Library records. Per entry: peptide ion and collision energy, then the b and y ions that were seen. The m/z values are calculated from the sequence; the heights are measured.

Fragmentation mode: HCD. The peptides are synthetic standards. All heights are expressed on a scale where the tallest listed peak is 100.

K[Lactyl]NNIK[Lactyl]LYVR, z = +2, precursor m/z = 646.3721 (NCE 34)
(175.119 53%) [y1]
(274.187 17%) [y2]
(315.166 48%) [b2]
(428.250 7%) [b6^2]
(429.209 36%) [b3]
(437.251 37%) [y3]
(542.293 16%) [b4]
(550.335 49%) [y4]
(750.451 100%) [y5]
(863.535 38%) [y6]
(977.578 85%) [y7]
(1091.621 56%) [y8]

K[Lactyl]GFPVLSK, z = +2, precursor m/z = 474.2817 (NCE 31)
(147.113 56%) [y1]
(234.145 86%) [y2]
(251.637 1%) [b4^2]
(258.145 75%) [b2]
(345.713 2%) [y6^2]
(347.229 57%) [y3]
(405.213 85%) [b3]
(446.297 11%) [y4]
(502.266 8%) [b4]
(543.350 100%) [y5]
(601.334 21%) [b5]
(690.419 37%) [y6]
(714.419 7%) [b6]
(747.440 76%) [y7]
(801.451 2%) [b7]

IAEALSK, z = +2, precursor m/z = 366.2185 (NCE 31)
(147.113 7%) [y1]
(185.128 28%) [b2]
(234.145 28%) [y2]
(274.158 1%) [y5^2]
(309.676 1%) [y6^2]
(314.171 4%) [b3]
(347.229 12%) [y3]
(385.208 4%) [b4]
(418.266 19%) [y4]
(498.292 1%) [b5]
(547.309 54%) [y5]
(585.324 1%) [b6]
(618.346 100%) [y6]

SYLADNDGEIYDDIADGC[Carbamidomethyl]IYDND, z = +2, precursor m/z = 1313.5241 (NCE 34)
(248.088 65%) [y2]
(251.103 100%) [b2]
(363.115 19%) [y3]
(364.187 51%) [b3]
(435.224 27%) [b4]
(526.178 31%) [y4]
(965.385 31%) [b9]
(1078.469 19%) [b10]
(1471.586 14%) [b13]

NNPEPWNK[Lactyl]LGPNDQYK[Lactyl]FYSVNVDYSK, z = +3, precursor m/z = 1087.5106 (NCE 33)
(147.113 25%) [y1]
(199.108 17%) [y3^2]
(229.093 41%) [b2]
(234.145 24%) [y2]
(326.146 13%) [b3]
(397.208 29%) [y3]
(455.188 30%) [b4]
(512.235 51%) [y4]
(611.293 22%) [y10^2]
(611.304 22%) [y5]
(725.346 64%) [y6]
(824.415 36%) [y7]
(911.447 73%) [y8]
(1020.477 12%) [b16^2]
(1052.480 12%) [b8]
(1074.510 64%) [y9]
(1165.564 17%) [b9]
(1221.579 100%) [y10]
(1222.585 48%) [b10]
(1421.695 40%) [y11]
(1584.758 13%) [y12]

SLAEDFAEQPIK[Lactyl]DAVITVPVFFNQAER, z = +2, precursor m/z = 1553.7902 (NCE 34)
(175.119 12%) [y1]
(201.123 4%) [b2]
(272.160 4%) [b3]
(401.203 4%) [b4]
(516.230 6%) [b5]
(617.300 9%) [y5]
(663.298 6%) [b6]
(734.336 6%) [b7]
(764.369 9%) [y6]
(863.378 6%) [b8]
(911.437 11%) [y7]
(1107.558 100%) [y9]
(1206.627 9%) [y10]
(1307.674 25%) [y11]
(1420.758 12%) [y12]
(1519.827 4%) [y13]
(1590.864 5%) [y14]
(1705.891 6%) [y15]

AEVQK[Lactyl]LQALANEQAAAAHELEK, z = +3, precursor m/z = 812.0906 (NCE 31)
(147.113 32%) [y1]
(201.087 100%) [b2]
(276.155 14%) [y2]
(300.155 29%) [b3]
(314.669 6%) [b5^2]
(328.174 4%) [y5^2]
(363.693 1%) [y6^2]
(371.211 9%) [b6^2]
(389.239 14%) [y3]
(428.214 16%) [b4]
(434.730 5%) [y8^2]
(435.240 9%) [b7^2]
(470.248 10%) [y9^2]
(470.759 6%) [b8^2]
(518.282 23%) [y4]
(534.278 4%) [y10^2]
(562.819 1%) [b10^2]
(628.330 46%) [b5]
(655.341 21%) [y5]
(655.820 2%) [y12^2]
(684.362 4%) [b12^2]
(691.339 20%) [y13^2]
(726.378 29%) [y6]
(741.414 4%) [b6]
(747.881 12%) [y14^2]
(748.391 11%) [b13^2]
(783.400 23%) [y15^2]
(783.910 7%) [b14^2]
(797.415 33%) [y7]
(847.429 12%) [y16^2]
(868.452 30%) [y8]
(903.971 12%) [y17^2]
(939.489 38%) [y9]
(940.510 25%) [b8]
(1004.029 15%) [y18^2]
(1053.594 3%) [b9]
(1067.548 14%) [y10]
(1068.058 3%) [y19^2]
(1117.592 6%) [y20^2]
(1124.631 4%) [b10]
(1196.591 19%) [y11]
(1310.634 18%) [y12]
(1367.717 1%) [b12]
(1381.671 15%) [y13]
(1495.775 5%) [b13]
(1565.792 3%) [y15]
(1566.812 4%) [b14]
(1693.850 3%) [y16]

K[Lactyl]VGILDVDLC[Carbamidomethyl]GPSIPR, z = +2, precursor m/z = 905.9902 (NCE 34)
(175.119 70%) [y1]
(272.172 51%) [y2]
(300.192 63%) [b2]
(357.213 100%) [b3]
(385.256 6%) [y3]
(470.297 24%) [b4]
(472.288 4%) [y4]
(569.341 13%) [y5]
(583.381 4%) [b5]
(626.362 34%) [y6]
(698.408 6%) [b6]
(912.504 3%) [b8]
(1511.789 17%) [y14]

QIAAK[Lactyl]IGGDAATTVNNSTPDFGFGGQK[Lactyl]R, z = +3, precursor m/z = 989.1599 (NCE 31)
(175.119 20%) [y1]
(242.150 16%) [b2]
(292.674 1%) [b5^2]
(313.187 12%) [b3]
(375.235 7%) [y2]
(377.727 1%) [b7^2]
(382.706 1%) [y6^2]
(384.224 19%) [b4]
(406.237 1%) [b8^2]
(411.217 1%) [y7^2]
(463.751 4%) [b9^2]
(484.751 1%) [y8^2]
(499.269 10%) [b10^2]
(503.294 4%) [y3]
(534.788 9%) [b11^2]
(542.265 1%) [y9^2]
(560.315 9%) [y4]
(584.340 21%) [b5]
(590.791 35%) [y10^2]
(617.337 32%) [y5]
(641.315 6%) [y11^2]
(697.424 15%) [b6]
(741.852 1%) [y13^2]
(754.446 5%) [b7]
(764.405 12%) [y6]
(798.874 1%) [y14^2]
(811.467 2%) [b8]
(821.426 38%) [y7]
(848.408 1%) [y15^2]
(926.494 6%) [b9]
(949.456 1%) [y17^2]
(968.495 34%) [y8]
(984.974 1%) [y18^2]
(997.531 6%) [b10]
(1068.568 5%) [b11]
(1083.522 9%) [y9]
(1101.537 4%) [b22^2]
(1106.517 1%) [y21^2]
(1169.616 4%) [b12]
(1180.575 100%) [y10]
(1203.582 1%) [b24^2]
(1270.664 1%) [b13]
(1281.622 14%) [y11]
(1291.628 1%) [y24^2]
(1362.665 1%) [y26^2]
(1368.654 9%) [y12]
(1482.697 5%) [y13]
(1596.740 8%) [y14]
(1695.808 1%) [y15]
(1796.856 1%) [y16]
(1897.904 1%) [y17]

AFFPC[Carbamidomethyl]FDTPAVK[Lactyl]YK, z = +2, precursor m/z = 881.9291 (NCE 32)
(147.113 22%) [y1]
(219.113 100%) [b2]
(310.176 33%) [y2]
(366.181 9%) [b3]
(463.234 2%) [b4]
(510.292 34%) [y3]
(609.361 16%) [y4]
(680.398 3%) [y5]
(777.451 72%) [y6]
(878.498 30%) [y7]
(993.525 55%) [y8]
(1140.594 67%) [y9]